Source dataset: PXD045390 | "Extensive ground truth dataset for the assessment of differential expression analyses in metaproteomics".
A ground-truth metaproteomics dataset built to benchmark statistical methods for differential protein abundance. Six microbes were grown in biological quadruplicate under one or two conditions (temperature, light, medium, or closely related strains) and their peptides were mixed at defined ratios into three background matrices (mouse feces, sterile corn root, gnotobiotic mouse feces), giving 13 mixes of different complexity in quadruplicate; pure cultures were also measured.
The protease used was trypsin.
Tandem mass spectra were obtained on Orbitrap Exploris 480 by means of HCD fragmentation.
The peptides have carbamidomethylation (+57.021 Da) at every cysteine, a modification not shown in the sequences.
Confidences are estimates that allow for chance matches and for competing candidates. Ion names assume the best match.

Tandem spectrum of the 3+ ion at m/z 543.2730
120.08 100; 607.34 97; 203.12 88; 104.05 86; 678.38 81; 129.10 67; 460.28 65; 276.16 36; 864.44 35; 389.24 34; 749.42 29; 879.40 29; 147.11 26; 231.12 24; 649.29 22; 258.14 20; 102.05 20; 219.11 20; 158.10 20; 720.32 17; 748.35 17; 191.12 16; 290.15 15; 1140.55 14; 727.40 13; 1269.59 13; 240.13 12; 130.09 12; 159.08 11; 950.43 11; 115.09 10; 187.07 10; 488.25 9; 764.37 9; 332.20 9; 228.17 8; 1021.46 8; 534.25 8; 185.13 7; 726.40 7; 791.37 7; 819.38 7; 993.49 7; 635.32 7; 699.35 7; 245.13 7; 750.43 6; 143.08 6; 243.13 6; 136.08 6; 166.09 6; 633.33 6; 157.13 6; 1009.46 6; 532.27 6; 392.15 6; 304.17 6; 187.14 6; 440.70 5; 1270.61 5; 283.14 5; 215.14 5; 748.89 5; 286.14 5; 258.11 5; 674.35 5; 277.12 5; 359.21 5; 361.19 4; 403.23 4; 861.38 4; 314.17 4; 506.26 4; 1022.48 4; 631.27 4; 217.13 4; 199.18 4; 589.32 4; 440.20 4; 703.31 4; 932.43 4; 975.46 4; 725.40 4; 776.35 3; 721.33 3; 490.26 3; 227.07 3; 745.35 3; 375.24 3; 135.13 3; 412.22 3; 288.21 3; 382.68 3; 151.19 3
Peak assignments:
147.11 y1 +K
276.16 y2 +E
389.24 y3 +L
460.28 y4 +A
607.34 y5 +F
304.17 y5++
678.38 y6 +A
749.42 y7 +A
864.44 y8 +D
993.49 y9 +E
1140.55 y10 +F
1269.59 y11 +E
699.35 y12++ +K
748.89 y13++ +V
231.12 b2 +MV
359.21 b3 +K
488.25 b4 +E
635.32 b5 +F
764.37 b6 +E
382.68 b6++
879.40 b7 +D
440.20 b7++
950.43 b8 +A
1021.46 b9 +A
129.10 y1-H2O
130.09 y1-NH3
258.14 y2-H2O
861.38 b7-H2O
932.43 b8-H2O
203.12 a2
115.09 internal-AA-CO
143.08 internal-AA
157.13 internal-AL-CO
159.08 internal-DA-CO
185.13 internal-AL
187.07 internal-DA
191.12 internal-AF-CO
215.14 internal-LE-CO
219.11 internal-AF
228.17 internal-VK
243.13 internal-LE
277.12 internal-EF
290.15 internal-AAF
314.17 internal-ALE
332.20 internal-FAL
361.19 internal-AAFA
403.23 internal-AFAL
534.25 internal-KEFE
102.05 E immonium
104.05 M immonium
120.08 F immonium
First choice: MVKEFEDAAFALEK (99%)
Mods: none | Monoisotopic mass: 1626.7963 Da | Mass error: +0.5 ppm | Bond coverage: 13 of 13 | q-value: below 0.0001 | Measured neutral mass: 1626.797 Da